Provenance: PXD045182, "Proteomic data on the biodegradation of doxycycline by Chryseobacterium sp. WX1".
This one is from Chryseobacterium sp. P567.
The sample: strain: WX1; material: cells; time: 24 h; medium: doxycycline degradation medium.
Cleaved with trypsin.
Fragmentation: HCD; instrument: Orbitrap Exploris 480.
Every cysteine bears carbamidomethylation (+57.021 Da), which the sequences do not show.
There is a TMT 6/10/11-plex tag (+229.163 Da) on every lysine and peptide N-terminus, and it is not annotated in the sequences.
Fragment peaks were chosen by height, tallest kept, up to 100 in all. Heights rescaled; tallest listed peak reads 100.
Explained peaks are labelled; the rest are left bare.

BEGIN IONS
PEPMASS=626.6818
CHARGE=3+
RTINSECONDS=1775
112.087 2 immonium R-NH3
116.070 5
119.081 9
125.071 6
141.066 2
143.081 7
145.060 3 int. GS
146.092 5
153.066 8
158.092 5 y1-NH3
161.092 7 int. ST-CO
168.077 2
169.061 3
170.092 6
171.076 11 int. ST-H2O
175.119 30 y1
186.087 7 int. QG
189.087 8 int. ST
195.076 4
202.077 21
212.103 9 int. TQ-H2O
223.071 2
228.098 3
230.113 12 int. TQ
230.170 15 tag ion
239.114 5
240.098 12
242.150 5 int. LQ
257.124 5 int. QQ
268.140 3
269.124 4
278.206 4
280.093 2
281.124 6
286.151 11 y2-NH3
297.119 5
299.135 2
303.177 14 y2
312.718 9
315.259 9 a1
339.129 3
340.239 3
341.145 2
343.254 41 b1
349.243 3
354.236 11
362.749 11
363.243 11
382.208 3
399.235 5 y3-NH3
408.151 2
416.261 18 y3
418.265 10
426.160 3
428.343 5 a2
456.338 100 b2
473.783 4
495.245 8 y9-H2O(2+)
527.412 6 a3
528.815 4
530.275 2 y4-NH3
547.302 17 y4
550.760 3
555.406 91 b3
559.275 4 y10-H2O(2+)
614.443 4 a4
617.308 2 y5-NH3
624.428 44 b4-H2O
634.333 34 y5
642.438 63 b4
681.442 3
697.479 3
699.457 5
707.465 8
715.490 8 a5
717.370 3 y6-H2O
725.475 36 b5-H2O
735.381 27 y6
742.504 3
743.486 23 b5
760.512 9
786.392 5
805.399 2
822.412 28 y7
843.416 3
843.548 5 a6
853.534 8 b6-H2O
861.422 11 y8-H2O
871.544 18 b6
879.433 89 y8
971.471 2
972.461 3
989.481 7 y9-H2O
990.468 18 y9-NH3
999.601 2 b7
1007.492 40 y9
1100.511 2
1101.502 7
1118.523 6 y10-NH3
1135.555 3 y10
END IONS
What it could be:
1. IIVSTQQGSTSMLQR [0.99]
Theoretical neutral mass: 1877.0243 Da
Bond coverage: 14 of 14
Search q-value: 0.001
Measured neutral mass: 1877.024 Da
Residues whose order the peaks leave open: none